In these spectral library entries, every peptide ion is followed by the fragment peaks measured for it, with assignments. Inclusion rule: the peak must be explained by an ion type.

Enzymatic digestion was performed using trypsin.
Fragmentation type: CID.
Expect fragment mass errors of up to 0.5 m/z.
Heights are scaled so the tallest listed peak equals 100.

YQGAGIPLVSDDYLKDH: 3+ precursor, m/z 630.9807
292.06, 5 <b2>
651.47, 14 <y11^2>
736.65, 9 <y13^2>
771.97, 4 <y14^2>
791.56, 4 <y15-H2O^2>
800.60, 100 <y15^2>
Est. probability: 99%

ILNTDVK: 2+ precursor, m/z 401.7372
129.13, 3 <y1-H2O>
199.09, 32 <a2>
227.12, 25 <b2>
246.14, 15 <y2>
392.48, 24 <precursor-H2O^2>
462.24, 4 <y4>
557.24, 21 <b5>
576.28, 100 <y5>
577.32, 5 <y5+i>
689.31, 16 <y6>
Est. probability: 98%